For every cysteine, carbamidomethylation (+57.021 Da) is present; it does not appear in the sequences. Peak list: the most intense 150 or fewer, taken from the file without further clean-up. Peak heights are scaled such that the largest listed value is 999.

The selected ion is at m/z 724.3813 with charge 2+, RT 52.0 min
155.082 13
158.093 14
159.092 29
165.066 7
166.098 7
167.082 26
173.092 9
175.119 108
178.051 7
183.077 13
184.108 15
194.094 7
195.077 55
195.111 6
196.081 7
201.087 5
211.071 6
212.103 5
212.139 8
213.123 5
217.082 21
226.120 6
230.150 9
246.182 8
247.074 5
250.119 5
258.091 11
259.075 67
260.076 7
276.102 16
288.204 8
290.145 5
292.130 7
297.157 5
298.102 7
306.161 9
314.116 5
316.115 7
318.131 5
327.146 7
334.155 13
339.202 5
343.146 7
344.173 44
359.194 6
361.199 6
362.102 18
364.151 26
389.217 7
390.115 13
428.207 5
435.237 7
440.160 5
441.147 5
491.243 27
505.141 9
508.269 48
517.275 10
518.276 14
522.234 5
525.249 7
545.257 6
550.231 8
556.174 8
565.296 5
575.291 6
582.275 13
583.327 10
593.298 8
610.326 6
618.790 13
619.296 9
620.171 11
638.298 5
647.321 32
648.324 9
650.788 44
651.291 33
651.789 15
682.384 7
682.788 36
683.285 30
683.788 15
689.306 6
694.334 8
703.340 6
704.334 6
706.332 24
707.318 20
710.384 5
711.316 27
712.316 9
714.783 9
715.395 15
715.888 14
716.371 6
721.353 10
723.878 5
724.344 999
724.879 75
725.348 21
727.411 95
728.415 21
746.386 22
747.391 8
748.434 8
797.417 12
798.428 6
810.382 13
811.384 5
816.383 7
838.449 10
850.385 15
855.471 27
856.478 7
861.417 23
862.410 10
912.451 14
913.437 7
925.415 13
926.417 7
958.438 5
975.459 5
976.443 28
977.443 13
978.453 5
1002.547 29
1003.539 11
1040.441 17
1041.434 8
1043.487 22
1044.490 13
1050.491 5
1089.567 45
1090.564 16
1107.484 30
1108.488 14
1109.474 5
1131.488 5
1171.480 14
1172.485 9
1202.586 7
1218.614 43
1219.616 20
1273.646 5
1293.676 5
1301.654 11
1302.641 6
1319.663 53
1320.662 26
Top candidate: KTESFQPIQVDR (confidence 99%)
Modifications: none | Molecular formula: C63H102N18O21 | Calculated monoisotopic mass: 1446.7467 Da | Matched intensity: 20% | From protein: DICER-2 (Dicer-2, D7UT11) | Residues: 1045-1056 | Protein's organism: Bombyx mori | Order not fixed by the main ion series: P7-I8
Assignments:
ion	m/z
y_1	175.119
y_6	727.411
y_11	1319.663
y_9	1089.567
y_10	1218.614
y_8	1002.547
y_7	855.471
ESF internal	364.151
y_11 M+1	1320.662
y_6 M+1	728.415
y_10 M+1	1219.616
y_9 M+1	1090.564
y_1-NH3	158.093
y_11-H2O	1301.654
y_4	517.275
b_6	721.353
y_7-NH3	838.449
b_2	230.150
b_2-H2O	212.139
b_5	593.298
y_3	389.217
y_7 M+1	856.478
b_6-NH3	704.334
y_11-NH3	1302.641
b_6-H2O	703.340
b_3	359.194
y_2	290.145
b_11	1273.646
TES internal	318.131
b_2-NH3	213.123
a_5	565.296
QPI internal	339.202
y_6-NH3	710.384

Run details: The sample comes from Bombyx mori. The peptides come from proteins digested with trypsin. Precursors were fragmented using HCD; instrument: Orbitrap Exploris 480.